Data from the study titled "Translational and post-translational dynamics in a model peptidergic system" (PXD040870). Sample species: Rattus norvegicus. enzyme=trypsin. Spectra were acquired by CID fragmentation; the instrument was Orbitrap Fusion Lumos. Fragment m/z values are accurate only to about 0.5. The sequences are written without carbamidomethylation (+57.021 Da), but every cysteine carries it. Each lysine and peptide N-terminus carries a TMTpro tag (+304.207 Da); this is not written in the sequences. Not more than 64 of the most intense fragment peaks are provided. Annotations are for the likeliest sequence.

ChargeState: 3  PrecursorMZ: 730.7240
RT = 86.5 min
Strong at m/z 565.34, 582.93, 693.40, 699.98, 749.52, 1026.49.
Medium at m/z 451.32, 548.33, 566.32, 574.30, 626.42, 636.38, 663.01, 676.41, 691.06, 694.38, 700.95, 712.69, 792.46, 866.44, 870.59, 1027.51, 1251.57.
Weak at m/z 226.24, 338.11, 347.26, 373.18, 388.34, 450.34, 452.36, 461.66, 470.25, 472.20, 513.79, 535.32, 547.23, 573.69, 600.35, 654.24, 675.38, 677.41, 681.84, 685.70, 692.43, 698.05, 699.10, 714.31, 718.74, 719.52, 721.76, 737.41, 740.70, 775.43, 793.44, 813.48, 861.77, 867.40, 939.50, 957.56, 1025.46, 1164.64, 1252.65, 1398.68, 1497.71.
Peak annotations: 226.24 y1++; 347.26 y3++; 451.32 y1; 452.36 y1 M+1; 470.25 y5++; 513.79 b6++; 535.32 b2; 548.33 y2-NH3; 565.34 y2; 566.32 y2 M+1; 582.93 y7++; 626.42 b8++; 636.38 b3; 663.01 y8++; 675.38 y3-H2O; 676.41 y3-NH3; 677.41 y3-NH3 M+1; 693.40 y3; 694.38 y3 M+1; 699.98 b9++; 737.41 b4; 749.52 b10++; 775.43 y4-NH3; 792.46 y4; 793.44 y4 M+1; 813.48 b11++; 866.44 b5; 867.40 b5 M+1; 870.59 b12++; 939.50 y5; 1026.49 b6; 1027.51 b6 M+1; 1164.64 y7; 1251.57 b8; 1252.65 b8 M+1; 1398.68 b9; 1497.71 b10
Peptide candidates:
1) MVTTECPQFVQNK [99%]
Mods: only the fixed ones
Chemical formula: C83[13C]14H158N20[15N]4O28S2
Precursor mass error: +1.5 ppm
Explained intensity: 86%
Cleavages seen: 10 of 12
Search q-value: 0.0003
Source protein: Protein S100-A8 (S100a8, P50115)
Location: 37-49
Species: Rattus norvegicus
Observed mass: 2189.150 Da
Order not fixed by the main ion series: M1-V2, P7-Q8